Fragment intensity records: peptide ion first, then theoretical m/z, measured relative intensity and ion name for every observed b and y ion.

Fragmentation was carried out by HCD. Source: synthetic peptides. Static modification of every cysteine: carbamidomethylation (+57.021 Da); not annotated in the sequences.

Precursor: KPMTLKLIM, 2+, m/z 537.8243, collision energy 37
150.058  43 [y1]
226.155  24 [b2]
263.142  46 [y2]
357.195  15 [b3]
406.757  28 [b7²⁺]
458.243  11 [b4]
463.299  13 [b8²⁺]
473.777  13 [y8²⁺]
504.321  18 [y4]
571.327  100 [b5]
617.405  6 [y5]
699.422  63 [b6]
718.453  11 [y6]
812.506  61 [b7]
849.494  10 [y7]
925.590  4 [b8]
946.546  14 [y8]

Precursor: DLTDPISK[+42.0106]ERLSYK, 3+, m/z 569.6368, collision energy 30
147.113  3 [y1]
229.118  16 [b2]
310.176  2 [y2]
330.166  3 [b3]
397.208  1 [y3]
526.790  6 [y8²⁺]
583.332  4 [y9²⁺]
631.859  100 [y10²⁺]
666.393  1 [y5]
689.372  23 [y11²⁺]
739.896  55 [y12²⁺]
795.436  2 [y6]
965.541  2 [y7]
1052.573  9 [y8]
1165.658  1 [y9]
1262.710  1 [y10]

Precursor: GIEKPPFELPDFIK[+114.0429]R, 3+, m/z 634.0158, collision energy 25
171.113  7 [b2]
175.119  2 [y1]
300.155  2 [b3]
311.682  2 [b6²⁺]
417.257  4 [y2]
445.248  100 [y6²⁺]
449.737  11 [b8²⁺]
501.790  13 [y7²⁺]
506.279  3 [b9²⁺]
530.341  5 [y3]
677.409  8 [y4]
736.898  12 [y11²⁺]
769.424  4 [b7]
792.436  11 [y5]
800.946  3 [y12²⁺]
863.464  1 [b14²⁺]
865.467  14 [y13²⁺]
889.489  73 [y6]
898.467  44 [b8]
1002.573  3 [y7]
1011.551  30 [b9]

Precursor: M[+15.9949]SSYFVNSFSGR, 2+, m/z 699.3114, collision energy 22
175.119  2 [y1]
232.140  6 [y2]
235.075  52 [b2]
319.172  15 [y3]
322.107  14 [b3]
466.241  12 [y4]
485.170  13 [b4]
538.762  3 [y9²⁺]
553.273  22 [y5]
582.278  2 [y10²⁺]
632.238  14 [b5]
667.316  100 [y6]
731.307  13 [b6]
766.384  57 [y7]
845.350  4 [b7]
913.453  75 [y8]
932.382  3 [b8]
1076.516  51 [y9]
1163.548  37 [y10]
1166.482  2 [b10]
1250.580  8 [y11]

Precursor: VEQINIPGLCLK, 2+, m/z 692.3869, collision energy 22
147.113  2 [y1]
229.118  9 [b2]
260.197  2 [y2]
357.177  28 [b3]
420.228  6 [y3]
470.261  11 [b4]
578.331  19 [y10²⁺]
584.304  12 [b5]
590.333  3 [y5]
642.853  3 [y11²⁺]
687.386  100 [y6]
697.388  33 [b6]
800.470  12 [y7]
914.513  34 [y8]
964.546  2 [b9]
1027.597  16 [y9]
1155.655  6 [y10]

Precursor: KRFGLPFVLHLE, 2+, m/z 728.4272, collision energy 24
148.060  3 [y1]
261.145  6 [y2]
285.203  2 [b2]
398.203  28 [y3]
473.287  2 [b8²⁺]
511.287  10 [y4]
529.829  5 [b9²⁺]
598.359  83 [b10²⁺]
602.377  8 [b5]
610.356  2 [y5]
654.901  100 [b11²⁺]
664.380  7 [y11²⁺]
846.498  3 [b7]
854.477  5 [y7]
945.567  8 [b8]
1058.651  19 [b9]
1195.710  3 [b10]

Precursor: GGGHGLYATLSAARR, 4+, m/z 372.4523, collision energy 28
115.050  2 [b2]
175.119  21 [y1]
237.151  2 [y4²⁺]
280.667  33 [y5²⁺]
309.131  5 [b4]
321.653  1 [b7²⁺]
337.209  52 [y6²⁺]
366.152  10 [b5]
387.733  100 [y7²⁺]
402.257  2 [y3]
423.251  90 [y8²⁺]
439.246  7 [y12³⁺]
458.253  3 [y13³⁺]
473.294  2 [y4]
477.260  7 [y14³⁺]
479.236  19 [b6]
504.783  16 [y9²⁺]
560.326  11 [y5]
561.325  5 [y10²⁺]
589.836  12 [y11²⁺]
642.299  11 [b7]
673.410  2 [y6]
713.337  3 [b8]

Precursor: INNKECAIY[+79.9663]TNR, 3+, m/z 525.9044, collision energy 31
175.119  5 [y1]
228.134  10 [b2]
289.162  5 [y2]
342.177  2 [b3]
373.665  17 [y5²⁺]
380.176  3 [b6²⁺]
390.210  17 [y3]
409.184  5 [y6²⁺]
415.695  2 [b7²⁺]
489.199  3 [y7²⁺]
599.315  3 [b5]
617.768  25 [y9²⁺]
633.239  81 [y4]
674.789  43 [y10²⁺]
731.811  100 [y11²⁺]
746.323  34 [y5]
759.345  3 [b6]
817.360  23 [y6]
830.383  15 [b7]
977.391  26 [y7]
1106.434  21 [y8]
1234.529  2 [y9]

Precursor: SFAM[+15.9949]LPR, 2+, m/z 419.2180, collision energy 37
175.119  100 [y1]
235.108  49 [b2]
272.172  65 [y2]
306.145  11 [b3]
385.256  57 [y3]
532.291  32 [y4]
603.328  65 [y5]

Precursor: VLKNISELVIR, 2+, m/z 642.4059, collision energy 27
175.119  7 [y1]
213.160  9 [b2]
288.203  4 [y2]
341.255  6 [b3]
387.271  3 [y3]
455.298  14 [b4]
500.355  5 [y4]
536.330  100 [y9²⁺]
568.382  14 [b5]
592.872  25 [y10²⁺]
629.398  6 [y5]
655.414  1 [b6]
716.430  47 [y6]
784.456  2 [b7]
829.514  23 [y7]
897.540  2 [b8]
943.557  69 [y8]
996.609  2 [b9]
1071.652  21 [y9]
1109.693  1 [b10]